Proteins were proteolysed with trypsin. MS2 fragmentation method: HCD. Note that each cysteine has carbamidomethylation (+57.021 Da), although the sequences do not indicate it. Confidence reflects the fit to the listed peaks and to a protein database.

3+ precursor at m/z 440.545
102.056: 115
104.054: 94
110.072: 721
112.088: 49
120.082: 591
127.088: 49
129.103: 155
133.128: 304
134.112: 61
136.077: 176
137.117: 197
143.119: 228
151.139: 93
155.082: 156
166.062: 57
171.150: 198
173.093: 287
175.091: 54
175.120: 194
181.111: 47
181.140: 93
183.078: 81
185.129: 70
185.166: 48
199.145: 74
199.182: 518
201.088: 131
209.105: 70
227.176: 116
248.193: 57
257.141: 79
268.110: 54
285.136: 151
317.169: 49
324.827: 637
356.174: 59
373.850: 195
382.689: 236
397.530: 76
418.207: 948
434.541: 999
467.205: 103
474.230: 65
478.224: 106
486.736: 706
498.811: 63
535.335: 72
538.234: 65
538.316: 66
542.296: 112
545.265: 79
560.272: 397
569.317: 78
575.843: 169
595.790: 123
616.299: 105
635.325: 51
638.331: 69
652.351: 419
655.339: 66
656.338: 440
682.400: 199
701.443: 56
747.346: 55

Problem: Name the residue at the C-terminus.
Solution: R = arginine.

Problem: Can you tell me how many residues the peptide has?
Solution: A total of 11 residues.

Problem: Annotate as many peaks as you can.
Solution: 175.12 is y1; 317.17 is y5++; 382.69 is y6++; 418.21 is y7++; 486.74 is y8++; 324.83 is y8+++; 560.27 is y9++; 373.85 is y9+++; 595.79 is y10++; 397.53 is y10+++; 201.09 is b2; 474.23 is y3-NH3; 545.27 is y4-NH3; 616.30 is y5-NH3; 747.35 is y6-NH3; 478.22 is y8-NH3++; 183.08 is b2-H2O; 467.21 is b4-H2O; 102.06 is a1; 173.09 is a2; 434.54 is p-H2O+++; 181.11 is int HA-CO; 209.11 is int HA; 257.14 is int FH-CO; 285.14 is int FH; 356.17 is int AFH; 104.05 is imm M; 110.07 is imm H; 112.09 is imm R-NH3; 120.08 is imm F

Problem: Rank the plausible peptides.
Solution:
* EAFHAMAACRR, 0.99